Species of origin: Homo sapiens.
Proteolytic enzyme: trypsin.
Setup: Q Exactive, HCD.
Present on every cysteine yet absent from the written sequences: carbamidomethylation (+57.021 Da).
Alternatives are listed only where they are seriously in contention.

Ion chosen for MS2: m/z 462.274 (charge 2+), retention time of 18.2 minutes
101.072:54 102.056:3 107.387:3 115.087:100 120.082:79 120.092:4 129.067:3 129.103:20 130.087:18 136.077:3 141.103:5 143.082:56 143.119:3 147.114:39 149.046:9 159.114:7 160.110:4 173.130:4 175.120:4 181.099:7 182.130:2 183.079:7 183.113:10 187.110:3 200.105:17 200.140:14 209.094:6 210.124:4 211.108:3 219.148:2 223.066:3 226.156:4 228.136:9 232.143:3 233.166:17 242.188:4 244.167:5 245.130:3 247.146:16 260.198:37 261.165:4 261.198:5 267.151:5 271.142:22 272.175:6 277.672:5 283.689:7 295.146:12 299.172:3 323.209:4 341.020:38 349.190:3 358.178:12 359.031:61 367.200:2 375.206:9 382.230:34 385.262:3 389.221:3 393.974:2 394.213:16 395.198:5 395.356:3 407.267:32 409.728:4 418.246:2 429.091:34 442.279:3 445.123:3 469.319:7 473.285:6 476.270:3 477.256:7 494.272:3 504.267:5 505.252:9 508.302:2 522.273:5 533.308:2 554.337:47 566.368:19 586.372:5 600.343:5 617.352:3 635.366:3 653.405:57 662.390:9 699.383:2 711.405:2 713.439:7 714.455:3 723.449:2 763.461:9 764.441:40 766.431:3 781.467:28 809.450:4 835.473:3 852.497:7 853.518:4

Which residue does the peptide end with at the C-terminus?
K, that is, lysine.

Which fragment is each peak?
- 147.114: y1
- 260.198: y2
- 407.267: y3
- 554.337: y4
- 277.672: y4²⁺
- 653.405: y5
- 781.467: y6
- 852.497: y7
- 143.082: b2
- 271.142: b3
- 129.103: y1-H2O
- 130.087: y1-NH3
- 242.188: y2-H2O
- 764.441: y6-NH3
- 835.473: y7-NH3
- 418.246: y7-NH3²⁺
- 115.087: a2
- 200.105: int(AQ)
- 200.140: int(QV-CO)
- 219.148: int(VF-CO)
- 228.136: int(QV)
- 247.146: int(VF)
- 267.151: int(FF-CO)
- 295.146: int(FF)
- 299.172: int(AQV)
- 375.206: int(QVF)
- 394.213: int(VFF)
- 522.273: int(QVFF)
- 101.072: imm Q
- 120.082: imm F

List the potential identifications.
AAQVFFLK
Confidence: 99%

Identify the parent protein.
Dual specificity protein phosphatase 1 (DUSP1, P28562), residues 115 to 122.